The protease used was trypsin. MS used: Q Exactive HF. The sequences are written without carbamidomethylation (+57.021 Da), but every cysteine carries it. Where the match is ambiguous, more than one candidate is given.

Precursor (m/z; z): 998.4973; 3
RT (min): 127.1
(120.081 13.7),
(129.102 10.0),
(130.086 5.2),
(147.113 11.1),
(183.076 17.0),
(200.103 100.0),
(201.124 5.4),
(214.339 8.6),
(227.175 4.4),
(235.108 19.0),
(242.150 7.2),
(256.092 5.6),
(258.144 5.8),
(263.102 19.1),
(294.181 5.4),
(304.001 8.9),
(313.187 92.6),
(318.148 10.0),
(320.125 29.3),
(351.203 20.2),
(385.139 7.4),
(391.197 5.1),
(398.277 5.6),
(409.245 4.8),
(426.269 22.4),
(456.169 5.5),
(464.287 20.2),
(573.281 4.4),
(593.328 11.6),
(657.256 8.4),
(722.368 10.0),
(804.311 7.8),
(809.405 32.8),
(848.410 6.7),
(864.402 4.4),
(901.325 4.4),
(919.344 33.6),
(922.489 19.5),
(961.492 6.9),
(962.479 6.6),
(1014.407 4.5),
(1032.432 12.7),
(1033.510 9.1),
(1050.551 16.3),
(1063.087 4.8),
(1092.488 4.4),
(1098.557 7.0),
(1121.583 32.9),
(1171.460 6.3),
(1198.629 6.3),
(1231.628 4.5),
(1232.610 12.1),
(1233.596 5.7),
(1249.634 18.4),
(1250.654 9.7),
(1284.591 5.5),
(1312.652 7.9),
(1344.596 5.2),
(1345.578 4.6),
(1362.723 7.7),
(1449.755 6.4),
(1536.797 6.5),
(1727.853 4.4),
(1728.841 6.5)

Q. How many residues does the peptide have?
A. A total of 28 residues.

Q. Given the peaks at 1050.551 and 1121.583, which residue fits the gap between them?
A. The residue mass of alanine (A) is 71.037, which matches the gap of 71.032.

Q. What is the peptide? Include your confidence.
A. AQILPGDDASNFDLSSLQAQLSEELGFK, almost certain

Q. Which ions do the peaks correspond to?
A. y1 = 147.113, y2 = 294.181, y3 = 351.203, y4 = 464.287, y5 = 593.328, y6 = 722.368, y7 = 809.405, y8 = 922.489, y9 = 1050.551, y10 = 1121.583, y11 = 1249.634, y12 = 1362.723, y13 = 1449.755, y14 = 1536.797, y24²⁺ = 1284.591, b2 = 200.103, b3 = 313.187, b4 = 426.269, b13 = 1344.596, y1-H2O = 129.102, y1-NH3 = 130.086, y9-NH3 = 1033.510, y11-H2O = 1231.628, y11-NH3 = 1232.610, b2-NH3 = 183.076, b4-NH3 = 409.245, b9-NH3 = 864.402, a4 = 398.277, internal LS = 201.124, internal IL = 227.175, internal FD-CO = 235.108, internal QI = 242.150, internal FD = 263.102, internal PGDDA = 456.169, Imm-F = 120.081